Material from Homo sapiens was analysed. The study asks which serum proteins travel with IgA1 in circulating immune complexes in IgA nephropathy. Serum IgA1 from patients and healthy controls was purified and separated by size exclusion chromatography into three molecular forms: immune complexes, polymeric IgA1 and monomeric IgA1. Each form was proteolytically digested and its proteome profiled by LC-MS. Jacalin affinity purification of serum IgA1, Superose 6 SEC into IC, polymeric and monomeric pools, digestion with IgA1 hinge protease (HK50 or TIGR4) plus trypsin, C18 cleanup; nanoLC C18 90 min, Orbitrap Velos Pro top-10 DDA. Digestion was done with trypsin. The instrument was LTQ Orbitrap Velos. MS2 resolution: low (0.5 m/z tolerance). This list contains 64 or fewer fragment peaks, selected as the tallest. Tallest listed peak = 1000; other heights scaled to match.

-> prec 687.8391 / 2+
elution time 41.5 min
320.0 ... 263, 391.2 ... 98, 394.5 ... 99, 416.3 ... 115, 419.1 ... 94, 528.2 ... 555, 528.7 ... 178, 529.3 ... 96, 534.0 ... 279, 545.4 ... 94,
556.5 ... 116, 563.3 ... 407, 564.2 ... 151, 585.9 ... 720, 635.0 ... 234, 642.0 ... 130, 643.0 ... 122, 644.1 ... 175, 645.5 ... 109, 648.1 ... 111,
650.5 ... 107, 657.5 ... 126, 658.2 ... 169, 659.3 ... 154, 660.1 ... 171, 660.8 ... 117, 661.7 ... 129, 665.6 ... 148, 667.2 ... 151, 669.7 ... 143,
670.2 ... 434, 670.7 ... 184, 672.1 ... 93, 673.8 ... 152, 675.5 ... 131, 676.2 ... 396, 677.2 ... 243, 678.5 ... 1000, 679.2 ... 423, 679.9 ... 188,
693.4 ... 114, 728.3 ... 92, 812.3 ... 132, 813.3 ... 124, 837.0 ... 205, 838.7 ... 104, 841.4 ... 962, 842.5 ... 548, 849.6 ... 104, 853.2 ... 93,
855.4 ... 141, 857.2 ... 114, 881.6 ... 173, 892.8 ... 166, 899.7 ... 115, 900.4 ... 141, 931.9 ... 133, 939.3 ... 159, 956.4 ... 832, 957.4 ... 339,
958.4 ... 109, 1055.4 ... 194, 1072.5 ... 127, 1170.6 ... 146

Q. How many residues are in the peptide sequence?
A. Length: 11 residues.

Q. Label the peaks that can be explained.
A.
320.0  b3
391.2  a4
416.3  y3
419.1  b4
528.2  y8++
563.3  y4
564.2  y4 M+1
585.9  y9++
812.3  b7
841.4  y6
842.5  y6 M+1
956.4  y7
957.4  y7 M+1
1055.4  y8
1072.5  b9
1170.6  y9

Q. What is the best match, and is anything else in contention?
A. GFDVDYDFLKR
Chance of being right: 0.99
Lower-ranked matches: none

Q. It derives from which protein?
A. Inter-alpha-trypsin inhibitor heavy chain H2 (ITIH2, P19823), residues 454 to 464.